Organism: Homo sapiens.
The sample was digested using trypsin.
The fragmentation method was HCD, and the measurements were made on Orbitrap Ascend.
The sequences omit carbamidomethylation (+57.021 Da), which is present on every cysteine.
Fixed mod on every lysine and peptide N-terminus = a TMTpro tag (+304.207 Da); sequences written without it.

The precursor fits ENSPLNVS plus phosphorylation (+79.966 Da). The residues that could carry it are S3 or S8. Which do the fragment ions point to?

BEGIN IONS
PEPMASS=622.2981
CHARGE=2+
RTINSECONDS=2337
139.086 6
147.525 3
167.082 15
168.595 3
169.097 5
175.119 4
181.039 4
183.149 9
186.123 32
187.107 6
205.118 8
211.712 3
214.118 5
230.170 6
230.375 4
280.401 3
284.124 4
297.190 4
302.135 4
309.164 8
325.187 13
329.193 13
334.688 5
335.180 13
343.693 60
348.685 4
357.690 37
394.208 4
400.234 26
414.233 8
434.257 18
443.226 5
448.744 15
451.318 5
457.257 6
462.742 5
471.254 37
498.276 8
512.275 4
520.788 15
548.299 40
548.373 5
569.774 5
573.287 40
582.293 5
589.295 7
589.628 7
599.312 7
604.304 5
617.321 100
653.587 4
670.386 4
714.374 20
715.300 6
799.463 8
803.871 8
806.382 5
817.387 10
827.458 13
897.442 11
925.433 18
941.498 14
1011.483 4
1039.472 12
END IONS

On the basis of y2+ at 205.118, b5+ at 925.433 and b6+ at 1039.472, the site that fits is S3, not S8. The modification is located at S3, i.e. ENS[+79.9663]PLNVS.

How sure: 0.99
Fragment assignments: 205.118 -> y2+; 434.257 -> b1+; 548.299 -> b2+; 715.300 -> b3+; 925.433 -> b5+; 1039.472 -> b6+; 187.107 -> y2-H2O+; 302.135 -> y3-NH3+; 414.233 -> y4-H2O+; 512.275 -> y5-NH3+; 617.321 -> b3-H3PO4+; 714.374 -> b4-H3PO4+; 827.458 -> b5-H3PO4+; 941.498 -> b6-H3PO4+; 897.442 -> a5+; 1011.483 -> a6+; 325.187 -> internal PLN